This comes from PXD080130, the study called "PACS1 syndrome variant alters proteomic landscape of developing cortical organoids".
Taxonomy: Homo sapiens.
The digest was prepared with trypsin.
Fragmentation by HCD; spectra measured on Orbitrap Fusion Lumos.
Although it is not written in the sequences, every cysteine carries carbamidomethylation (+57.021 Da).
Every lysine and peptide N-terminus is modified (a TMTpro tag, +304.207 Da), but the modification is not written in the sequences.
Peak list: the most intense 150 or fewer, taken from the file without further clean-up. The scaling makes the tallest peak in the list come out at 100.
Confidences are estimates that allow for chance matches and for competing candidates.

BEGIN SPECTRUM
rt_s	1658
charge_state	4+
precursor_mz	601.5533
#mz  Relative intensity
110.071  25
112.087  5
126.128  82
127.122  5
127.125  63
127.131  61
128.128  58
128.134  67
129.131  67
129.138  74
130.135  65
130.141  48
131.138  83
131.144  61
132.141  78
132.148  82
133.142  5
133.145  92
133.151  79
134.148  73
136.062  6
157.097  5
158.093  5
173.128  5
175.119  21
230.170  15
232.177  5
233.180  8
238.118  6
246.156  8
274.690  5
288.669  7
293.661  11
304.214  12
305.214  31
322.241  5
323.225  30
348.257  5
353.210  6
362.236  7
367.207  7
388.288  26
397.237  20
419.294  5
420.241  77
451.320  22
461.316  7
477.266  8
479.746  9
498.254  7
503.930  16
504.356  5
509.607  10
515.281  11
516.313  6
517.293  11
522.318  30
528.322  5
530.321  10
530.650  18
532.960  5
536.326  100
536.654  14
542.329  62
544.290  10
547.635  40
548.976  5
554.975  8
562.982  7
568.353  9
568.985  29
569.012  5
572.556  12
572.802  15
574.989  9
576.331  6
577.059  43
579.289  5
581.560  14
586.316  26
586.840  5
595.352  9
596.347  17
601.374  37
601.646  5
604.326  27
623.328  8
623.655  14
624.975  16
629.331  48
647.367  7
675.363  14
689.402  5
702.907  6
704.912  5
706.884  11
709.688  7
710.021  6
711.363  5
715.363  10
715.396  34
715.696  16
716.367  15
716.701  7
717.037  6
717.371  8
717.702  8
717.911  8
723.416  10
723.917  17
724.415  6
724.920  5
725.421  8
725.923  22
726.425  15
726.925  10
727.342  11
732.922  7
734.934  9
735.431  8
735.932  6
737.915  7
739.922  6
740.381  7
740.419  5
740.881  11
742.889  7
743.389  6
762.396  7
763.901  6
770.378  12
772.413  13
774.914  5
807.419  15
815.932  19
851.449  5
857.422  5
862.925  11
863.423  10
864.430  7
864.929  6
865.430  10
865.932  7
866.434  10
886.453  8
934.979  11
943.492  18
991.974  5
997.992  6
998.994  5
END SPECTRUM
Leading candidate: DPSASNGGGS[+79.9663]PARREEK (confident)
PTMs: phosphorylation on S10; Calculated mass: 2402.1837 Da; Precursor error: +0.2 ppm; From protein: Vinexin (SORBS3, O60504); Organism: Homo sapiens; Precursor neutral mass: 2402.184 Da; Order taken from the database: N6-S10, P11-E16
Assigned peaks: 133.145 is reporter ion, 131.138 is reporter ion, 132.148 is reporter ion, 126.128 is reporter ion, 133.151 is reporter ion, 132.141 is reporter ion, 420.241 is b1, 129.138 is reporter ion, 134.148 is reporter ion, 128.134 is reporter ion, 129.131 is reporter ion, 130.135 is reporter ion, 127.125 is reporter ion, 127.131 is reporter ion, 131.144 is reporter ion, 128.128 is reporter ion, 130.141 is reporter ion, 577.059 is parent-H3PO4++++, 715.396 is y11-H3PO4++, 305.214 is cleaved tag, 604.326 is b3, 586.316 is b3-H2O, 451.320 is y1, 397.237 is y7+++, 815.932 is y13-H3PO4++, 943.492 is y16-H3PO4++, 675.363 is b4, 772.413 is y12-H3PO4++, 517.293 is b2, 595.352 is y7++, 647.367 is a4, 762.396 is b5, 576.331 is a3, 851.449 is y14-H3PO4++, 112.087 is imm. R-NH3, 133.142 is reporter ion, 586.840 is y7-NH3++, 127.122 is reporter ion